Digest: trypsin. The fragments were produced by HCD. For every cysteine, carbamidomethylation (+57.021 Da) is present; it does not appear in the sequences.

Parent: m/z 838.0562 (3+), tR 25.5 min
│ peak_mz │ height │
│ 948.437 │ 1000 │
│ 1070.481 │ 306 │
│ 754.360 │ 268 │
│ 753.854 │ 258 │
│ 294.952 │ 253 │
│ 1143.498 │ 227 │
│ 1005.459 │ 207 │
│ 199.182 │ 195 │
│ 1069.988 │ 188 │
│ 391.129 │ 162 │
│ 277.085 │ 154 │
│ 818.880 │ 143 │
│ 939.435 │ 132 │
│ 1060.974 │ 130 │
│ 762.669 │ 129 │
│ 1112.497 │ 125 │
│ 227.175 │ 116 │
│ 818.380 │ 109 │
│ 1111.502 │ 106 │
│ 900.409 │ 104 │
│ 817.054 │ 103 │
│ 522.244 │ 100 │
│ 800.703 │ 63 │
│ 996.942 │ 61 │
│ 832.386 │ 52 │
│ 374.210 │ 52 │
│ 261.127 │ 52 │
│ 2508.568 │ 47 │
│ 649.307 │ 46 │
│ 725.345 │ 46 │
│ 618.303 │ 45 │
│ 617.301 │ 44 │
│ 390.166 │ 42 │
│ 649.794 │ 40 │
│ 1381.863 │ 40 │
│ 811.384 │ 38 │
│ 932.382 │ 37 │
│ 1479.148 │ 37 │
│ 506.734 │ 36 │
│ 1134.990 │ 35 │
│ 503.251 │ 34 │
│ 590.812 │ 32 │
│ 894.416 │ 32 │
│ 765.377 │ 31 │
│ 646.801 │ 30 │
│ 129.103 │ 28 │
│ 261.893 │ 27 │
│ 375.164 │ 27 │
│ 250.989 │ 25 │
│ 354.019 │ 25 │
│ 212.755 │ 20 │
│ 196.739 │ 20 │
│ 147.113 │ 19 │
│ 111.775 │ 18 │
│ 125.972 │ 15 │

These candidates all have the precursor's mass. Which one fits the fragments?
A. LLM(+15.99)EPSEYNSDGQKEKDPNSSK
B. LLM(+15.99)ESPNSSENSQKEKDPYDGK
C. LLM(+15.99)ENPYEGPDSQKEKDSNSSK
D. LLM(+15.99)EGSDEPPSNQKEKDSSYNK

Answer: C, LLM(+15.99)ENPYEGPDSQKEKDSNSSK. b and y ions matched to peaks: 7 for A, 7 for B, 15 for C and 8 for D.

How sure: 99%
Peak labels: 147.113 [y1], 522.244 [y5], 765.377 [y7], 894.416 [y8], 725.345 [y13++], 753.854 [y14++], 818.380 [y15++], 948.437 [y17++], 1005.459 [y18++], 1069.988 [y19++], 1143.498 [y20++], 762.669 [y20+++], 227.175 [b2], 374.210 [b3], 503.251 [b4], 617.301 [b5], 129.103 [y1-H2O], 939.435 [y17-H2O++], 996.942 [y18-NH3++], 1060.974 [y19-H2O++], 1111.502 [y20-CH4SO++], 1134.990 [y20-NH3++], 199.182 [a2], 832.386 [precursor-NH3+++], 261.127 [int(LM(+15.99))], 277.085 [int(M(+15.99)E)], 375.164 [int(NPY)], 390.166 [int(PYE)], 391.129 [int(M(+15.99)EN)], 754.360 [y14++ iso1], 818.880 [y15++ iso1], 1070.481 [y19++ iso1]